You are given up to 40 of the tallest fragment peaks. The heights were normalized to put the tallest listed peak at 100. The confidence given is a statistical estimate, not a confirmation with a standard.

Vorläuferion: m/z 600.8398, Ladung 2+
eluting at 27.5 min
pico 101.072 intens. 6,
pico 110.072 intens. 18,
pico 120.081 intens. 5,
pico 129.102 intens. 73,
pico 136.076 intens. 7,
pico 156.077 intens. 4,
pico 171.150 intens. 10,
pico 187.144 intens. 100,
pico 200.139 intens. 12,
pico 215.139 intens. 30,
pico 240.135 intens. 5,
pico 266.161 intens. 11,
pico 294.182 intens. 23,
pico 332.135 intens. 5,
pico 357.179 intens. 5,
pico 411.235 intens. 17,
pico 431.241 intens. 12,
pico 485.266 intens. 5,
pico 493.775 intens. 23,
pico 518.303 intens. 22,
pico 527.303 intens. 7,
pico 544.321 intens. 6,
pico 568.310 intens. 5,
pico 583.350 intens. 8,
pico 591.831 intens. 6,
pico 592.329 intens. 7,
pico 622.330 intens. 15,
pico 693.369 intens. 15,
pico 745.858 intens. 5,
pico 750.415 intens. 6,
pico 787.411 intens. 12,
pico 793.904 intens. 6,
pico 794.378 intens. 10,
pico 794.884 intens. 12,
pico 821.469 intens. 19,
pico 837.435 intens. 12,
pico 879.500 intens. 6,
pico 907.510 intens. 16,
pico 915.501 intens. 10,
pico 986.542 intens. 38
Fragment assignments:
294.182: y2
431.241: y3
544.321: y4
787.411: y6
915.501: y7
986.542: y8
493.775: y8 2+
215.139: b2
907.510: b8
518.303: b9 2+
527.303: y4-NH3
485.266: y8-NH3 2+
187.144: a2
879.500: a8
591.831: prec-H2O 2+
592.329: prec-NH3 2+
200.139: int(AK)
266.161: int(HK)
357.179: int(NEL)
110.072: Imm-H
120.081: Imm-F
Best hit: TIAKNELHKF, 99%
PTMs: none; Share of listed intensity explained: 61%; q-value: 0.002; Protein: Septin-11 (SEPTIN11, Q9NVA2); Location: 187-196; Taxon: Homo sapiens; Precursor neutral mass: 1199.665 Da; Cleavage: one end was not made by the enzyme; Order not shown by the fragments: T1-I2, N5-E6

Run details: Material from Homo sapiens was analysed. Recorded for this sample: material: prefrontal cortex, sarkosyl-insoluble filament extract; clinical group: FTLD-TDP type C; extract: sarkosyl-insoluble, chymotrypsin digest; fraction: 3. Peptides were generated by digestion with chymotrypsin. Instrument = Q Exactive Plus; fragmentation = HCD.